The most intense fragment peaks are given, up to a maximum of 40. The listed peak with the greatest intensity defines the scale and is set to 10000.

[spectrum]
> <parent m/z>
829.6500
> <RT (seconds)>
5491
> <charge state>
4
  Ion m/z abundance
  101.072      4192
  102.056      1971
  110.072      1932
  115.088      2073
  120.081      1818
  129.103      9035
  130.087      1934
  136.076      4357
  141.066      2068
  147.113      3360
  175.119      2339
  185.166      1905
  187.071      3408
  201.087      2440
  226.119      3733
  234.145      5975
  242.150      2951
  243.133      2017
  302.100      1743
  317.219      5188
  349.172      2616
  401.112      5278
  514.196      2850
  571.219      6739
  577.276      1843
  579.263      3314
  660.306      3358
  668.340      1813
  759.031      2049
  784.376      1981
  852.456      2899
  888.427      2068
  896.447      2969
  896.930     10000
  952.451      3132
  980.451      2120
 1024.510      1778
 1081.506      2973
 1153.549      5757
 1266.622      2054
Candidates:
1. ADDPLRLDQELQQ(deam)PQTQEKTSNSLTEDSK [50%]
2. ADDPLRLDQELQ(deam)QPQTQEKTSNSLTEDSK [40%]
3. ADDPLRLDQELQQPQTQEKTSNSLTEDSK at M+1 [10%]
Species: Homo sapiens; Observed mass: 3314.571 Da
Ion assignments, taking the likeliest candidate: 101.07: imm Q; 102.06: imm E; 129.10: y1-H2O; 130.09: y1-NH3; 147.11: y1; 187.07: b2; 226.12: internal-PQ; 234.15: y2; 242.15: internal-LQ; 243.13: internal-EL; 302.10: b3; 349.17: y3; 577.28: b10^2; 579.26: y5; 668.34: b6; 784.38: y14^2; 888.43: y16-NH3^2; 896.45: b8; 896.93: y16^2; 952.45: y17-H2O^2; 980.45: y9; 1024.51: b9; 1081.51: y10; 1153.55: b10; 1266.62: b11

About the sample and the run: Sample species: Homo sapiens. Sample conditions: material: peripheral blood mononuclear cells; treatment: inflammatory stimulation; extract: nuclear proteins; method: Q Exactive LC-MS/MS. Cleaved with trypsin. MS/MS fragmentation: HCD.